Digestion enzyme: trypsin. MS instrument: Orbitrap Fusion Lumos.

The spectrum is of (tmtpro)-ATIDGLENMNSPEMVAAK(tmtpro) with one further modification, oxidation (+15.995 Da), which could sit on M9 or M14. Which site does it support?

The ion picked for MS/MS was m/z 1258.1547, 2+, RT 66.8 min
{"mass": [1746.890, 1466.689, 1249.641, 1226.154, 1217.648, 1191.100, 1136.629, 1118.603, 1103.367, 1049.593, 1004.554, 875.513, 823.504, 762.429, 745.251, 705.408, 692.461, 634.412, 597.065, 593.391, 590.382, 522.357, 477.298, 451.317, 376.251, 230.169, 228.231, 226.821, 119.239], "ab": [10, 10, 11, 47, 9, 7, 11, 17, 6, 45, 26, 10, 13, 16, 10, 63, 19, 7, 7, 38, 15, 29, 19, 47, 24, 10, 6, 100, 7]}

Ion(s) y5 at 823.504, y7 at 1049.593 and y8 at 1136.629: match for M9, no match for M14. The answer is M9, corresponding to (tmtpro)-ATIDGLENM(ox)NSPEMVAAK(tmtpro).

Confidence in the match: high
Assignments:
* 376.251 = b1
* 451.317 = y1
* 477.298 = b2
* 522.357 = y2
* 590.382 = b3
* 593.391 = y3
* 692.461 = y4
* 705.408 = b4
* 762.429 = b5
* 823.504 = y5
* 875.513 = b6
* 1004.554 = b7
* 1049.593 = y7
* 1118.603 = b8
* 1136.629 = y8
* 1226.154 = p-CH4SO^2
* 1249.641 = p-NH3^2
* 1746.890 = y14-CH4SO